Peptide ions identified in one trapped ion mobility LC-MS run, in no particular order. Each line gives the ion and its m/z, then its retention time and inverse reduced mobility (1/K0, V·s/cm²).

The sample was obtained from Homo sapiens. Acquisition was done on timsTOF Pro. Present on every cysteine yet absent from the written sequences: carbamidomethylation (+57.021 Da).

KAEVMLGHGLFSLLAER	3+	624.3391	74.9	0.848
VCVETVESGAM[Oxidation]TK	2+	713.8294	32.4	0.990
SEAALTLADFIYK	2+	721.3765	84.8	0.991
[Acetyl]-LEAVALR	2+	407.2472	25.7	0.788
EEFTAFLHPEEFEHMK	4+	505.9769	70.3	0.812
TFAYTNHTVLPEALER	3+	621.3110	57.6	0.852
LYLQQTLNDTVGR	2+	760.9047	58.1	1.054
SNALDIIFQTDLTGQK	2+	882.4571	87.9	1.097
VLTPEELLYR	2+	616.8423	69.3	0.935
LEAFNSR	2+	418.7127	25.1	0.780
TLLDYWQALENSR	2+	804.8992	88.7	1.035
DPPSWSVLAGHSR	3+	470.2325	49.5	0.793
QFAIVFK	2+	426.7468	57.7	0.778
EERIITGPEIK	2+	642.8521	46.7	0.930
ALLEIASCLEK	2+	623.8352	67.0	0.949
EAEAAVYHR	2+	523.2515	15.6	0.863
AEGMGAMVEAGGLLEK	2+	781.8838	66.4	1.026
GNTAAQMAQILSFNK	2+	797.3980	70.4	1.045
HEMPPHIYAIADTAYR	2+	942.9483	47.7	1.133
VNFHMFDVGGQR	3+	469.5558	54.8	0.759
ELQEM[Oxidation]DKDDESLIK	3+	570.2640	35.6	0.833
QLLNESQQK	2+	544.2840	20.6	0.871
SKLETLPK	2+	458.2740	20.5	0.832
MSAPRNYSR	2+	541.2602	19.0	0.847
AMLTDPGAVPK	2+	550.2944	41.4	0.885
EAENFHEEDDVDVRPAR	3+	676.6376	33.4	0.916
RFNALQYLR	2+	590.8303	50.0	0.935
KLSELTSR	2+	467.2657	16.5	0.814
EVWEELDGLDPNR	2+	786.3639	70.9	1.035
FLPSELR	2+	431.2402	43.5	0.803
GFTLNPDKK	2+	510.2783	26.5	0.884
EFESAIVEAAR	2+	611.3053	50.7	0.898
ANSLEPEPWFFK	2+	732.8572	76.7	0.981
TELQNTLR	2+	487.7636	28.6	0.853
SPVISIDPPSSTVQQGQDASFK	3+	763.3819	62.5	0.965
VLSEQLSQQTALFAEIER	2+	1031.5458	79.9	1.206
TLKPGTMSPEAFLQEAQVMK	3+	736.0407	77.7	0.917
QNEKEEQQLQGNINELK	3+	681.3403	39.1	0.878
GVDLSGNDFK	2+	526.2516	40.6	0.848
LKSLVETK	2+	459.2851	25.0	0.826
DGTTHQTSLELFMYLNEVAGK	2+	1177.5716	91.7	1.258
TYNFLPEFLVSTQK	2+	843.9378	88.9	1.074